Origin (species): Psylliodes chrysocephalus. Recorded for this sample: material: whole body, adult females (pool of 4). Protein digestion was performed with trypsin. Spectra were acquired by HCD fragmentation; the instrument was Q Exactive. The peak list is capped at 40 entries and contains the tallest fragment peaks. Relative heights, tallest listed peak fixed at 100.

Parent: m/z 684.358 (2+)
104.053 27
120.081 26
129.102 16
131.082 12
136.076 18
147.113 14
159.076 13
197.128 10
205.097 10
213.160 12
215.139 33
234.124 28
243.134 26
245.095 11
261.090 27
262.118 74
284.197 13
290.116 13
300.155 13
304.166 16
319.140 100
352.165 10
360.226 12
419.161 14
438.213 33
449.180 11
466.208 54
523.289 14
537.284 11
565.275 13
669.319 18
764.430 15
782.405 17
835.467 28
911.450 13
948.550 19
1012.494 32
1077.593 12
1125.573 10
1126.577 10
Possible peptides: {"ELITELTTEYR": "strong, 95%"}
Monoisotopic mass: 1366.6980 Da
Matched intensity: 21%
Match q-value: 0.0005
Organism: Psylliodes chrysocephalus
Neutral mass: 1366.701 Da
Residues whose order the peaks leave open: E1-L2, T7-R11
What each peak is: 669.319 = y5; 782.405 = y6; 911.450 = y7; 1012.494 = y8; 1125.573 = y9; 243.134 = b2; 215.139 = a2; 136.076 = imm(Y); 1126.577 = y9 iso1
Likely co-fragmented peptide: SAMELAQLYAAAK, 2+, precursor 683.86. Ions: 147.113 = y1; 159.076 = b2; 290.116 = b3; 360.226 = y4; 419.161 = b4; 523.289 = y5; 764.430 = y7; 835.467 = y8; 948.550 = y9; 1077.593 = y10